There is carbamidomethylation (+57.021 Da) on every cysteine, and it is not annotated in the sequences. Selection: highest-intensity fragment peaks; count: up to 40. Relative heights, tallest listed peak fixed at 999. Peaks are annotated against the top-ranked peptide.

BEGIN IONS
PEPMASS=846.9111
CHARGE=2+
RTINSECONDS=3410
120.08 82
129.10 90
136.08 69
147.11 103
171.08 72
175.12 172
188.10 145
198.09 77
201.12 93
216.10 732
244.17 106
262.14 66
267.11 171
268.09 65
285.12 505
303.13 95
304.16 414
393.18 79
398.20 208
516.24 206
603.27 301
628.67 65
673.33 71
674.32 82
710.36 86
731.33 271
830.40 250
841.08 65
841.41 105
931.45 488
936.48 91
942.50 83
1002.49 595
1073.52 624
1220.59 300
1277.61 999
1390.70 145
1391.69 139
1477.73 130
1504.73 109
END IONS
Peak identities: {"y12": 1277.61, "b2": 216.10, "y10": 1073.52, "y9": 1002.49, "b3-H2O": 285.12, "y8": 931.45, "y2": 304.16, "y5": 603.27, "y11": 1220.59, "y6": 731.33, "y7": 830.40, "b4-H2O": 398.20, "y4": 516.24, "y1": 175.12, "a2": 188.10, "y13": 1390.70, "y14": 1477.73, "b3": 303.13, "SI internal": 201.12, "imm. F": 120.08, "b7-NH3": 674.32, "b2-H2O": 198.09, "b7-H2O": 673.33}
Proposed peptide: NTSIGFAATVQSPDER - 99%
Formula: C71H113N21O27; Monoisotopic mass: 1691.8115 Da; Precursor error: -2.3 ppm; Matched intensity: 82%; Backbone bonds with an ion: 13 of 15; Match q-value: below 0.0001; Protein match: ATP-dependent Clp protease ATP-binding subunit ClpX (clpX, A0A3G8M7D3); Position in protein: 263-278; Measured neutral mass: 1691.808 Da

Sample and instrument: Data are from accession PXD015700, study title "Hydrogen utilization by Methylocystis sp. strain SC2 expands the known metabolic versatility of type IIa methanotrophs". The sample was obtained from Methylocystis hydrogenophila. The sample was digested using trypsin. Data were collected on Q Exactive.